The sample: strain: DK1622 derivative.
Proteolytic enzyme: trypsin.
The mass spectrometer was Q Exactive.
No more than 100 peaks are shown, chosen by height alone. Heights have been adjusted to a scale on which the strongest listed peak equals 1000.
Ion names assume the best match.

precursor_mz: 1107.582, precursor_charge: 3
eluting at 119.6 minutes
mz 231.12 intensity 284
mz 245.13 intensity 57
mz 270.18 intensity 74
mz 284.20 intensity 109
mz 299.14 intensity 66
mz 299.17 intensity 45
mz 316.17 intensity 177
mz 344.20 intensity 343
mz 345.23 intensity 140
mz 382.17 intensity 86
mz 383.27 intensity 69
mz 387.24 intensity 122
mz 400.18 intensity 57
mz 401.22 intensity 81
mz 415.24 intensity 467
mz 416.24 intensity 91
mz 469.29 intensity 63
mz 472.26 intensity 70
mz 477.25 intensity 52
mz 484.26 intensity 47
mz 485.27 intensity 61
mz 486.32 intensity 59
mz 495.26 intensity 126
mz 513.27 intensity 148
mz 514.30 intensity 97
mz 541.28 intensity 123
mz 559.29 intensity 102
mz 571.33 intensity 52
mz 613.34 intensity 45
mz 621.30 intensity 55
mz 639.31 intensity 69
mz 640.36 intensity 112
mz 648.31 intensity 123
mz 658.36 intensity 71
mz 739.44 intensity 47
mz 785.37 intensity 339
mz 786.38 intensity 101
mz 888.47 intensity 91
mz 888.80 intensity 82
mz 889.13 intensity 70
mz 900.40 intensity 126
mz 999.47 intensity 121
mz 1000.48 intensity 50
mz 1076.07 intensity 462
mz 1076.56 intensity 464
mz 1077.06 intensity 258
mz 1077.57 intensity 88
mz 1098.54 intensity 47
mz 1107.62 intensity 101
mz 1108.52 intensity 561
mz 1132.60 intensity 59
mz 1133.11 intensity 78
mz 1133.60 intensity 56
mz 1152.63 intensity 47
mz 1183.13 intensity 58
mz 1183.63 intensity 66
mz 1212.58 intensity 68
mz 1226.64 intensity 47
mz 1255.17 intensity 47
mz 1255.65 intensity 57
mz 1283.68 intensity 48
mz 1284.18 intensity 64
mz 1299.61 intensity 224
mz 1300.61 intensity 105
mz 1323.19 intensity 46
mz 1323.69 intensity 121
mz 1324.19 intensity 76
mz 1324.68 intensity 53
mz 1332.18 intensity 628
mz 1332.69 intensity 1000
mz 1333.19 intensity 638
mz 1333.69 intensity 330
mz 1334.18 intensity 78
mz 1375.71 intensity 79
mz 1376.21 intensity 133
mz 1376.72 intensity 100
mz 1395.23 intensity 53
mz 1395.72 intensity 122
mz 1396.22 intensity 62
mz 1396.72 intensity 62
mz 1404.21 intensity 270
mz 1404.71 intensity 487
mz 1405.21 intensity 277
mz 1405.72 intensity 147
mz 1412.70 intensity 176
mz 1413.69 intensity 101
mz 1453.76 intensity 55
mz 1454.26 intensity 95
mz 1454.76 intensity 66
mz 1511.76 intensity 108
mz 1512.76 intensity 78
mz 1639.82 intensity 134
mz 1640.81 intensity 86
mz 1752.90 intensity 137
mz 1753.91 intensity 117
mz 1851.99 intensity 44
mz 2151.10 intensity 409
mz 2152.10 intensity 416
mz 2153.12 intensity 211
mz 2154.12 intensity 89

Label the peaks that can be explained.
345.23 y3 +VAR, 648.31 y6 +GMD, 785.37 y7 +H, 900.40 y8 +D, 999.47 y9 +V, 1098.54 y10 +V, 1212.58 y11 +N, 1299.61 y12 +S, 1412.70 y13 +I, 1511.76 y14 +V, 1639.82 y15 +Q, 1752.90 y16 +I, 1851.99 y17 +V, 1076.07 y20²⁺ +PTT, 1132.60 y21²⁺ +I, 1183.13 y22²⁺ +T, 1226.64 y23²⁺ +S, 1255.17 y24²⁺ +G, 1283.68 y25²⁺ +G, 1332.18 y26²⁺ +P, 1375.71 y27²⁺ +S, 1404.21 y28²⁺ +G, 1453.76 y29²⁺ +V, 231.12 b2 +VM, 344.20 b3 +L, 415.24 b4 +A, 514.30 b5 +V, 571.33 b6 +G, 658.36 b7 +S, 1323.19 y26-H2O²⁺, 1323.69 y26-NH3²⁺, 1395.23 y28-H2O²⁺, 1395.72 y28-NH3²⁺, 640.36 b7-H2O, 387.24 a4, 245.13 internal ML, 284.20 internal LAV, 299.14 internal GSPG, 316.17 internal MLA, 400.18 internal PGGST, 513.27 internal PGGSTI, 416.24 b4 M+1, 786.38 y7 M+1, 1000.48 y9 M+1, 1076.56 y20²⁺ M+1, 1077.06 y20²⁺ M+2, 1077.57 y20²⁺ M+3, 1133.11 y21²⁺ M+1, 1133.60 y21²⁺ M+2, 1183.63 y22²⁺ M+1, 1284.18 y25²⁺ M+1, 1300.61 y12 M+1, 1324.19 y26-NH3²⁺ M+1, 1324.68 y26-NH3²⁺ M+2, 1332.69 y26²⁺ M+1, 1333.19 y26²⁺ M+2, 1333.69 y26²⁺ M+3, 1376.21 y27²⁺ M+1, 1376.72 y27²⁺ M+2, 1396.22 y28-NH3²⁺ M+1, 1396.72 y28-NH3²⁺ M+2, 1404.71 y28²⁺ M+1, 1405.21 y28²⁺ M+2, 1405.72 y28²⁺ M+3, 1413.69 y13 M+1, 1454.26 y29²⁺ M+1, 1454.76 y29²⁺ M+2, 1512.76 y14 M+1, 1640.81 y15 M+1, 1753.91 y16 M+1

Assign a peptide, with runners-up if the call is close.
VMLAVGSPGGSTIPTTVIQVISNVVDHGMDVAR
Reliability: high
Competing matches: n/a

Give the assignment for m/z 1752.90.
The peak at m/z 1752.90 belongs to y16, i.e. the last 16 residues (IQVISNVVDHGMDVAR), charge 1+.

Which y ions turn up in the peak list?
y3, y6, y7, y8, y9, y10, y11, y12, y13, y14, y15, y16, y17, y20, y21, y22, y23, y24, y25, y26, y27, y28 and y29.